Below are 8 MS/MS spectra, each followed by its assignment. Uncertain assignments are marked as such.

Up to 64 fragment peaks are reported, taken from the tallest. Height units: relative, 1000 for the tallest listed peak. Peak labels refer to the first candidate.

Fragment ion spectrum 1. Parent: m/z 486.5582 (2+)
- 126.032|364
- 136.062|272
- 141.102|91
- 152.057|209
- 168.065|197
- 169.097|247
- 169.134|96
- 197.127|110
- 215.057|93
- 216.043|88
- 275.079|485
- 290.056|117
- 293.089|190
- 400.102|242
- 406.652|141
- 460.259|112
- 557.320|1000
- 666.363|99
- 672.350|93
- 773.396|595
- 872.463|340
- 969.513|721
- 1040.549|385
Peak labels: -
Possible identities: none found

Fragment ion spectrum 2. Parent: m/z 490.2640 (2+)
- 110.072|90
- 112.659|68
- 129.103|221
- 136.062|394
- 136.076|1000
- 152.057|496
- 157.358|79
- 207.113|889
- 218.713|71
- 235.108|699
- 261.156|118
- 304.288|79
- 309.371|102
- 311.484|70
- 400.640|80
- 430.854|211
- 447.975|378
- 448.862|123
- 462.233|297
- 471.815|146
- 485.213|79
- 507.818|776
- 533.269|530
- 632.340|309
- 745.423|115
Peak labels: 261.156 y2, 462.233 y4, 533.269 y5, 632.340 y6, 745.423 y7, 235.108 b2, 129.103 y1-H2O, 207.113 a2, 136.076 Imm-Y
Possible identities: {"YAIVASNNK": "highly likely, 95%"}
Chemical formula: C43H70N12O14
Cleavages seen: 5 of 8
Organism: Exaiptasia diaphana

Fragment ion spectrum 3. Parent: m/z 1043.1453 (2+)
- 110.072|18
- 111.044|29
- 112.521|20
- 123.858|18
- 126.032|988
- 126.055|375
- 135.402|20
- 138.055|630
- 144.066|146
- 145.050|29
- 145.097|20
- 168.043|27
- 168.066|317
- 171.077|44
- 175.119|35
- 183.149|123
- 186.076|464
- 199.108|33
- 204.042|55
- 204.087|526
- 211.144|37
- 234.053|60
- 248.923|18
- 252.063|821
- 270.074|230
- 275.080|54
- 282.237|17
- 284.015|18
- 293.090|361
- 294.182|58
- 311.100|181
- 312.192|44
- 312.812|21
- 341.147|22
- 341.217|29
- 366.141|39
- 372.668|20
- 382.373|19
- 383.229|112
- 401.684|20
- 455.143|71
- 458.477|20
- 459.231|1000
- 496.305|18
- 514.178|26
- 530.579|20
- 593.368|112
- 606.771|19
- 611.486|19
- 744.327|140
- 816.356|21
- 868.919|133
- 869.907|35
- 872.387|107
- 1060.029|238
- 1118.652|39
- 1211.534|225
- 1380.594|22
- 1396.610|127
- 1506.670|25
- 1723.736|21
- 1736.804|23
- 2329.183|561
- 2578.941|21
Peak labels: -
Possible identities: no reliable match

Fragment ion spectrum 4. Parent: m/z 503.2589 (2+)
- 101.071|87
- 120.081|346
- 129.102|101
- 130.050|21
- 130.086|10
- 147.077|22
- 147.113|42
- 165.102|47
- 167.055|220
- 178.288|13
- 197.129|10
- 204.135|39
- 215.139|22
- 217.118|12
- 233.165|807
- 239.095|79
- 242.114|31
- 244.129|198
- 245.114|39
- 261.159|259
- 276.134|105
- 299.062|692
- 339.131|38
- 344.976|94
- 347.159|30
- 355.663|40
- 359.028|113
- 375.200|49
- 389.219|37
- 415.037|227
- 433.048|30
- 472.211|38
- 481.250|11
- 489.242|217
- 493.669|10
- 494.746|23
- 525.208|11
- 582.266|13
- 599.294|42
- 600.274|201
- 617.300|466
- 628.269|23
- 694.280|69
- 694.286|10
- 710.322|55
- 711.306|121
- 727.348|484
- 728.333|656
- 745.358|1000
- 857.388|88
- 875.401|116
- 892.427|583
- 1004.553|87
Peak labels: 147.113 y1, 204.135 y2, 375.200 y4, 489.242 y5, 617.300 y6, 892.427 y8, 261.159 b2, 389.219 b3, 745.358 b6, 129.102 y1-H2O, 130.086 y1-NH3, 244.129 y3-NH3, 472.211 y5-NH3, 600.274 y6-NH3, 875.401 y8-NH3, 727.348 b6-H2O, 728.333 b6-NH3, 233.165 a2, 494.746 parent-NH3^2+, 276.134 int(FQ), 101.071 Imm-Q, 120.081 Imm-F
Possible identities: {"LFQQNNGGK": "almost certain, 99%"}
Chemical formula: C43H68N14O14
Cleavages seen: 8 of 8
Organism: Exaiptasia diaphana

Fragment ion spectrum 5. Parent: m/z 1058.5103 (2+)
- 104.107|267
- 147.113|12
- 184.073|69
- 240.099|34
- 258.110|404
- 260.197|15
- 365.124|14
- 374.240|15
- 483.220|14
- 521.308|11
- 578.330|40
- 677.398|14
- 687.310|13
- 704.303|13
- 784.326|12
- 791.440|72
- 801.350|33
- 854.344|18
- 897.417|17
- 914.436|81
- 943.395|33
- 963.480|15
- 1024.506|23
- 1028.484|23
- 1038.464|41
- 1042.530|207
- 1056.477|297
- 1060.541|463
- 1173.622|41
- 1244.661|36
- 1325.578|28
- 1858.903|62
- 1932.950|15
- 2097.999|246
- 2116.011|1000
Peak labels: -
Possible identities: none found

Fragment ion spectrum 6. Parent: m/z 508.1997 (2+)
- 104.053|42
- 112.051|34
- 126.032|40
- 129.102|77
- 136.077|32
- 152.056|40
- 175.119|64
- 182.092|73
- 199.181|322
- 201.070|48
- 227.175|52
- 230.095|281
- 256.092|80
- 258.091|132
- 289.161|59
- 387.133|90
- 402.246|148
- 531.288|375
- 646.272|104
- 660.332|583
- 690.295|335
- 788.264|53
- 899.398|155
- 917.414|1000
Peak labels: 175.119 y1, 289.161 y2, 402.246 y3, 531.288 y4, 660.332 y5, 258.091 b3-H3PO4, 387.133 b4-H3PO4, 104.053 Imm-M
Possible identities: {"GS[Phospho]MEELNR": "highly likely, 95%"}
Chemical formula: C36H63N12O18PS
Cleavages seen: 5 of 7
Organism: Exaiptasia diaphana

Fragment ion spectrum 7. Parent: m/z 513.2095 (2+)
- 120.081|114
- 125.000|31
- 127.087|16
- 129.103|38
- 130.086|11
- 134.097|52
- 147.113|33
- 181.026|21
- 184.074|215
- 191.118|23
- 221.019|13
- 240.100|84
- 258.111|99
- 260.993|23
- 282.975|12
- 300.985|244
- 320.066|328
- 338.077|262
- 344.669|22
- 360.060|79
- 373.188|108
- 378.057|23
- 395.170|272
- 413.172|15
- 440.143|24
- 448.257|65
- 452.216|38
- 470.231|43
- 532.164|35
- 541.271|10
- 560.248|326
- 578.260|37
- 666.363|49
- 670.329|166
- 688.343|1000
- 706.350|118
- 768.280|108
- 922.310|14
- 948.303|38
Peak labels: -
Possible identities: unassigned

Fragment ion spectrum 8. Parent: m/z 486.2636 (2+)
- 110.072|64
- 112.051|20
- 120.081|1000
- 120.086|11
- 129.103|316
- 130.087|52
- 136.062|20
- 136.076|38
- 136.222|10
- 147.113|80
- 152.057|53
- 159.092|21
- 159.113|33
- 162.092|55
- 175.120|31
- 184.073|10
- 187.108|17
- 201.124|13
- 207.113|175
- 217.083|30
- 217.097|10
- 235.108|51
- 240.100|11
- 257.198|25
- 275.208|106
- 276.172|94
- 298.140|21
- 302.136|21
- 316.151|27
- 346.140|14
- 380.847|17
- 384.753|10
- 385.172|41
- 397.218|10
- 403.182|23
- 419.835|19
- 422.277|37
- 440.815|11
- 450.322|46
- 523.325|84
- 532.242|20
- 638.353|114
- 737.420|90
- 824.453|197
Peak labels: 147.113 y1, 275.208 y2, 422.277 y3, 523.325 y4, 638.353 y5, 737.420 y6, 824.453 y7, 235.108 b2, 129.103 y1-H2O, 130.087 y1-NH3, 257.198 y2-H2O, 217.097 b2-H2O, 532.242 b5-H2O, 207.113 a2, 159.113 int(SV-CO), 187.108 int(SV), 217.083 int(DT), 276.172 int(FK), 298.140 int(VDT-H2O), 302.136 int(SVD), 316.151 int(VDT), 403.182 int(SVDT), 120.081 Imm-F
Possible identities: {"FSVDTFKK": "almost certain, 99%"}
Chemical formula: C46H70N10O13
Cleavages seen: 7 of 7
Organism: Exaiptasia diaphana

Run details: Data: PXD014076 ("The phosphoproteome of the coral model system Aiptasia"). The sample under study is from Exaiptasia diaphana. Cleavage enzyme: trypsin. Fragments with a clear isotope pattern were recalculated as singly charged ions.